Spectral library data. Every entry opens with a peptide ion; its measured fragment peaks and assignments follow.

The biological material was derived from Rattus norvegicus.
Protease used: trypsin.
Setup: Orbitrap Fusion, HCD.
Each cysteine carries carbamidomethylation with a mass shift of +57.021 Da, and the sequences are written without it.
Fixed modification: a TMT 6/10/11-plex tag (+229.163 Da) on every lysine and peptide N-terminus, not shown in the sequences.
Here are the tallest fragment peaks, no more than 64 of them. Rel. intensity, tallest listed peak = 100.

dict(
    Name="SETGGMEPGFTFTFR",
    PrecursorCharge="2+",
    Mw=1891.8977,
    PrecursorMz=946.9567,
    masses=[230.170, 921.419, 972.493, 661.336, 120.081, 792.376, 175.119, 446.245, 385.187, 221.128, 764.381, 893.424, 317.202, 418.250, 302.150, 289.207, 305.161, 1075.493, 155.081, 249.123, 547.293, 158.092, 928.467, 604.314, 274.155, 403.198, 322.188, 1346.618, 188.160, 1447.666, 519.298, 231.113, 570.304, 522.271, 288.134, 406.209, 423.235, 186.153, 176.160, 177.102, 375.203, 190.098, 955.466, 532.255, 173.150, 633.302, 1194.566, 550.267, 633.341, 1222.561, 306.145, 248.181, 496.219, 376.276, 209.092, 514.230, 332.160, 954.483, 138.055, 671.352, 780.371, 1289.597, 924.943, 553.277],
    heights=[100, 86, 83, 67, 66, 56, 52, 49, 41, 40, 36, 36, 30, 29, 27, 26, 23, 23, 22, 21, 21, 20, 19, 18, 17, 16, 16, 14, 14, 13, 13, 12, 11, 11, 11, 11, 11, 11, 10, 10, 10, 9, 9, 9, 9, 9, 9, 9, 8, 8, 8, 8, 7, 7, 7, 7, 7, 7, 6, 6, 6, 5, 5, 5],
    assignment=["intact tag", "b7", "y8", "b5", "immonium F", "b6", "y1", "b2", "", "internal FT-CO", "a6", "a7", "b1", "a2", "internal PGF", "a1", "y2-NH3", "b9", "internal PG", "internal FT", "b3", "y1-NH3", "", "b4", "", "internal PGFT", "y2", "y12", "", "y13", "a3", "internal FT-H2O", "y4", "", "internal GFT-H2O", "y3-NH3", "y3", "", "", "", "", "", "y8-NH3", "", "", "", "a10", "internal PGFTF", "a5", "b10", "internal GFT", "", "", "", "", "", "", "y8-H2O", "", "y5", "", "y11", "", "y4-NH3"]
)
Probability: 0.99

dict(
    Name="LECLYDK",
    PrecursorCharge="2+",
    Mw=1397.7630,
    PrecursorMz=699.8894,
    masses=[230.170, 376.276, 632.328, 1023.502, 472.297, 343.255, 315.259, 745.413, 1241.645, 654.367, 1240.646, 604.334, 491.303, 1244.652, 717.418, 1056.524, 927.482, 767.451, 908.477, 188.159, 1243.656, 444.302, 1041.513, 1169.609, 571.340, 230.176, 186.153, 880.481, 173.149, 248.181, 541.319, 176.159, 290.080, 246.127, 557.341, 1038.513, 641.377, 1223.623, 1226.634, 403.165, 313.244, 175.156, 458.284, 587.428, 136.075, 272.070, 951.519, 327.195, 400.257, 612.858, 175.119, 886.456, 376.730, 407.767, 827.356, 572.368, 229.186, 229.166, 301.244, 199.108, 329.238, 772.416, 120.081, 769.355],
    heights=[100, 49, 28, 23, 23, 20, 19, 18, 17, 14, 14, 13, 13, 12, 12, 11, 10, 10, 10, 8, 8, 7, 7, 6, 6, 6, 6, 5, 5, 5, 4, 4, 4, 3, 3, 3, 3, 3, 3, 3, 3, 2, 2, 2, 2, 2, 2, 2, 2, 2, 2, 2, 2, 2, 2, 2, 2, 2, 2, 2, 2, 2, 2, 2],
    assignment=["intact tag", "y1", "b3", "b6", "b2", "b1", "a1", "b4", "", "y3", "", "a3", "y2", "", "a4", "y6", "y5", "y4", "b5", "", "", "a2", "", "", "", "", "", "a5", "", "", "", "", "internal EC", "", "", "y6-H2O", "", "", "", "internal ECL", "", "", "", "", "immonium Y", "internal EC-H2O", "", "", "", "", "", "", "", "", "", "", "", "", "", "", "", "", "", ""]
)
Probability: 0.99

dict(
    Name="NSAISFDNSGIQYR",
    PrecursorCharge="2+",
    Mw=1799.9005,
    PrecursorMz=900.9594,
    masses=[230.170, 431.245, 502.282, 344.213, 175.119, 837.420, 615.366, 403.251, 474.287, 158.092, 316.218, 702.398, 120.081, 202.082, 136.076, 965.496, 1187.548, 247.108, 207.113, 321.156, 964.492, 188.159, 338.182, 587.371, 259.104, 350.135, 186.153, 449.214, 636.346, 176.159, 206.092, 431.204, 1223.588, 143.118, 274.118, 484.272, 1458.702, 1186.546, 173.149, 264.134, 1300.631, 684.387, 821.397, 185.056, 457.260, 432.188, 242.150, 820.398, 230.176, 1644.778, 464.177, 723.378, 235.108, 953.450, 413.235, 356.121, 1100.517, 466.241, 181.600, 1647.785, 892.944, 241.093, 292.129, 246.123],
    heights=[100, 68, 66, 49, 43, 43, 39, 31, 29, 26, 21, 20, 20, 19, 16, 16, 16, 14, 14, 14, 14, 13, 12, 11, 11, 11, 10, 10, 10, 10, 9, 9, 9, 9, 8, 8, 7, 7, 7, 7, 7, 7, 7, 6, 6, 6, 6, 6, 6, 6, 6, 6, 5, 5, 5, 5, 5, 5, 5, 5, 5, 5, 5, 4],
    assignment=["intact tag", "b2", "b3", "b1", "y1", "y7", "b4", "a2", "a3", "y1-NH3", "a1", "b5", "immonium F", "internal NS", "immonium Y", "b7 isotope", "", "", "internal SF-CO", "y2-NH3", "b7", "", "y2", "a4", "internal NSG", "internal SFD", "", "y3-NH3", "y5", "", "", "", "", "", "", "b3-H2O", "", "y10", "", "internal QY-CO", "", "b5-H2O", "", "", "", "", "internal IQ", "y7-NH3", "", "", "internal SFDN", "y6", "internal SF", "", "b2-H2O", "", "", "y3", "", "", "", "internal NSG-H2O", "internal QY", ""]
)
Probability: 0.99

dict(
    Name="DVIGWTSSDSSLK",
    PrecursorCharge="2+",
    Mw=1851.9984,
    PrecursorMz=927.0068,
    masses=[345.197, 230.170, 444.266, 416.271, 614.371, 376.276, 557.350, 248.181, 663.424, 273.212, 772.455, 489.360, 529.355, 800.450, 576.392, 159.091, 952.514, 1296.660, 1053.560, 188.159, 186.153, 778.451, 1190.588, 173.149, 443.282, 176.159, 901.497, 865.482, 365.239, 230.176, 151.864, 175.119, 344.194, 244.108, 272.087, 136.075, 151.882, 873.504, 175.156, 570.382, 138.055, 290.098, 1239.638, 758.892, 247.196, 222.157, 857.468, 216.113, 185.164, 1277.620, 218.150, 544.295, 161.092, 373.136, 1409.747, 493.759, 1035.548, 151.853, 313.244, 240.098, 615.333, 794.391, 248.189, 1336.655],
    heights=[100, 55, 54, 38, 28, 26, 23, 18, 18, 16, 12, 9, 8, 7, 7, 7, 6, 6, 6, 6, 5, 4, 4, 4, 4, 4, 4, 3, 3, 3, 3, 3, 2, 2, 2, 2, 2, 2, 2, 2, 2, 2, 2, 2, 1, 1, 1, 1, 1, 1, 1, 1, 1, 1, 1, 1, 1, 1, 1, 1, 1, 1, 1, 1],
    assignment=["b1", "intact tag", "b2", "a2", "b4", "y1", "b3", "", "y4", "", "a5", "y2", "a3", "b5", "y3", "immonium W", "y7", "y10", "y8", "", "", "y5", "b9", "", "", "", "b6", "y6", "", "", "", "", "", "internal GW", "internal SSD-H2O", "", "", "a6", "", "", "", "internal SSD", "y9", "", "", "", "", "internal GW-CO", "", "b10", "", "", "", "", "y11", "", "y8-H2O", "", "", "", "", "", "", ""]
)
Probability: 0.99